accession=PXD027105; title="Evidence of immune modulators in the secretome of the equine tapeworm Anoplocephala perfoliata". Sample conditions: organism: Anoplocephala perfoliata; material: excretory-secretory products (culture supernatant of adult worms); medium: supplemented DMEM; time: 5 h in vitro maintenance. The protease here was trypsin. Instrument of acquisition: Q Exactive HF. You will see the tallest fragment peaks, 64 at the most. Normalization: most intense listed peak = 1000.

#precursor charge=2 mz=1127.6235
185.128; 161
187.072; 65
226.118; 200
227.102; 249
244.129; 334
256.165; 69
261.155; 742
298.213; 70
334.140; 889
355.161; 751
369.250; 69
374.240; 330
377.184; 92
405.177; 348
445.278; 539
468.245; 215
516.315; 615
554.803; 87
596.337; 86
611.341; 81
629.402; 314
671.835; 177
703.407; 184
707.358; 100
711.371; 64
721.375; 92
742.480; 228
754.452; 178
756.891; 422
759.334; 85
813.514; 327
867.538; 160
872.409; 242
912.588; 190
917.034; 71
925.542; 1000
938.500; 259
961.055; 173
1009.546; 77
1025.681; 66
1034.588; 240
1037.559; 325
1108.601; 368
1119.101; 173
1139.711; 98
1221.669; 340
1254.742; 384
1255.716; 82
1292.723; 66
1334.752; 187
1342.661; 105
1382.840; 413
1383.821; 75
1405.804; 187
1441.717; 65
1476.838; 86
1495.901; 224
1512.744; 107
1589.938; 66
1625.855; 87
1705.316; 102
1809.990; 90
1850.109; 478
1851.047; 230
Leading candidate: ADFAPEQLKDNLVALLAALNK (99%)
Modifications: none
Monoisotopic mass: 2253.2369 Da
Error: -2.0 ppm
Share of listed intensity explained: 77%
Bonds covered: 16 of 20
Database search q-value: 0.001
Order not shown by the fragments: A1-D2, P5-Q7, N20-K21
Ion assignments: 261.155 y2 +NK, 374.240 y3 +L, 445.278 y4 +A, 516.315 y5 +A, 629.402 y6 +L, 742.480 y7 +L, 813.514 y8 +A, 912.588 y9 +V, 1025.681 y10 +L, 1139.711 y11 +N, 1254.742 y12 +D, 1382.840 y13 +K, 1495.901 y14 +L, 1850.109 y17 +PEQ, 925.542 y17 2+, 961.055 y18 2+ +A, 1034.588 y19 2+ +F, 187.072 b2 +AD, 334.140 b3 +F, 405.177 b4 +A, 759.334 b7 +PEQ, 872.409 b8 +L, 1342.661 b12, 671.835 b12 2+, 1441.717 b13 +V, 721.375 b13 2+, 1512.744 b14 +A, 756.891 b14 2+, 1625.855 b15 +L, 1809.990 b17 +LA, 244.129 y2-NH3, 917.034 y17-NH3 2+, 377.184 a4, 1119.101 parent-NH3 2+, 185.128 int AL, 227.102 int PE, 256.165 int LAA, 298.213 int ALL, 355.161 int PEQ, 369.250 int ALLA, 468.245 int PEQL, 596.337 int PEQLK, 711.371 int PEQLKD